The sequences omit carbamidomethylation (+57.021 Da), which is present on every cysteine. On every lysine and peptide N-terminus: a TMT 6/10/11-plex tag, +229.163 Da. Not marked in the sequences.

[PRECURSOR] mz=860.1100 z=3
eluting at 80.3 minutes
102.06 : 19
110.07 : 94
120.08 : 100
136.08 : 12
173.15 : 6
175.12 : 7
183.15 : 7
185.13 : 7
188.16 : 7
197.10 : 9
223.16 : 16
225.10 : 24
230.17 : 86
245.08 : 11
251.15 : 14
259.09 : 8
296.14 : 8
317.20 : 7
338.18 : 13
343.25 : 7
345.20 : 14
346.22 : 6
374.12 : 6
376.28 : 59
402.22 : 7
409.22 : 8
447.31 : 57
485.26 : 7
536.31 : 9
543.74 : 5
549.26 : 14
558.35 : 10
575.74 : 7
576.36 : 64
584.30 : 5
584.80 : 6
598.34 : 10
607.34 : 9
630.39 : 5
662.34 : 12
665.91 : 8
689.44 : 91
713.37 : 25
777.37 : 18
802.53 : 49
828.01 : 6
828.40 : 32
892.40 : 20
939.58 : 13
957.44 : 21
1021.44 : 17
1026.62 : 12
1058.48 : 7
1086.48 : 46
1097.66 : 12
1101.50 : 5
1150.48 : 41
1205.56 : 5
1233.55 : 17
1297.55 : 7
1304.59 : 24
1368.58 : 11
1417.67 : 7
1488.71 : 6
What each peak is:
mz,ion
376.28,y1
447.31,y2
576.36,y3
689.44,y4
802.53,y5
939.58,y6
1026.62,y7
1097.66,y8
345.20,b1
402.22,b2
549.26,b3
662.34,b4
777.37,b5
892.40,b6
1021.44,b7
1150.48,b8
1297.55,b9
1368.58,b10
558.35,y3-H2O
485.26,b3-CH4SO
598.34,b4-CH4SO
713.37,b5-CH4SO
828.40,b6-CH4SO
957.44,b7-CH4SO
1086.48,b8-CH4SO
1233.55,b9-CH4SO
1304.59,b10-CH4SO
1417.67,b11-CH4SO
1488.71,b12-CH4SO
317.20,a1
185.13,int(AL)
197.10,int(SH-CO)
223.16,int(HL-CO)
225.10,int(SH)
245.08,int(DE)
251.15,int(HL)
259.09,int(EE)
296.14,int(ASH)
338.18,int(SHL)
374.12,int(DEE)
409.22,int(LASH)
102.06,E immonium
110.07,H immonium
120.08,F immonium
230.17,tag ion
ID: DGM[+15.9949]LDDEEFALASHLIEAK (confident)
Mods: oxidation on M3
Chemical formula: C107[13C]8H182N24[15N]2O38S
Monoisotopic mass: 2577.3038 Da
Error: +1.7 ppm
Matched intensity: 90%
Bonds covered: 18 of 18
Protein's organism: Mus musculus
Observed mass: 2577.308 Da
Residues whose order the peaks leave open: none

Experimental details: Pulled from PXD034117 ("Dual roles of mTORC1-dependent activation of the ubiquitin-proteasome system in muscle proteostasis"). The sample analysed here came from Mus musculus. Protease for the digest: trypsin. The spectra were recorded on Q Exactive HF.